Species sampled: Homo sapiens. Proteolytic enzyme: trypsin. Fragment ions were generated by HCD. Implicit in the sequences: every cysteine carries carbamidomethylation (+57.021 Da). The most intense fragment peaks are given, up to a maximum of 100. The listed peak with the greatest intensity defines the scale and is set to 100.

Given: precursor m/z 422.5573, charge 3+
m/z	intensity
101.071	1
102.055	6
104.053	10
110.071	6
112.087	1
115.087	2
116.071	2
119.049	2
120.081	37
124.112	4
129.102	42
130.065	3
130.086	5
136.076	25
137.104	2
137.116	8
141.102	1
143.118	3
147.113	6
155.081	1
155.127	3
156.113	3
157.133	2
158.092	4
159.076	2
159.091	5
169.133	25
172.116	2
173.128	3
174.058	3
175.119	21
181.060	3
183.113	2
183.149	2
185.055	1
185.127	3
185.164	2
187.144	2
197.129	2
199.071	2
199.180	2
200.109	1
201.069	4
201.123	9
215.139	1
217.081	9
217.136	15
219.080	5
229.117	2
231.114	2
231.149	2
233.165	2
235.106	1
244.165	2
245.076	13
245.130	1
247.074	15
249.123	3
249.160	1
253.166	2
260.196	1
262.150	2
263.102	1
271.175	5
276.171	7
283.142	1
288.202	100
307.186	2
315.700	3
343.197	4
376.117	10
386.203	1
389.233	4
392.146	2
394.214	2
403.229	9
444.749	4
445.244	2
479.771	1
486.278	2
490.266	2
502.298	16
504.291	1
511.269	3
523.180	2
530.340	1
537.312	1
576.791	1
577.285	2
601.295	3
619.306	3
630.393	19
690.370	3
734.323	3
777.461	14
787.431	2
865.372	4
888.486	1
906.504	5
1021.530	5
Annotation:
ion	m/z
imm E	102.055
imm M	104.053
imm R-NH3	112.087
imm F	120.081
y1-NH3	158.092
y1	175.119
internal-DI-CO	201.123
internal-DE-CO	217.081
a2	217.136
internal-MD-CO	219.080
internal-DI	229.117
internal-DE	245.076
b2	245.130
internal-MD	247.074
y2-NH3	271.175
internal-FK	276.171
y2	288.202
y5-NH3^2	307.186
y5^2	315.700
internal-KVD	343.197
internal-MDE	376.117
y3-NH3	386.203
y6^2	389.233
internal-DEF	392.146
y3	403.229
y7-H2O^2	444.749
y7-NH3^2	445.244
internal-FKVD	490.266
y4	502.298
y8^2	511.269
y9^2	576.791
y5	630.393
y6	777.461
y7-H2O	888.486
y7	906.504
y8	1021.530
Sequences that fit:
* IMDEFKVDIR: firm, 99%
Modified residues: none
Molecular formula: C56H92N14O17S
Theoretical neutral mass: 1264.6486 Da
Precursor mass error: +1.2 ppm
Matched intensity: 61%
Source protein: Vigilin (HDLBP, Q00341)
Residues: 1153-1162
Taxon: Homo sapiens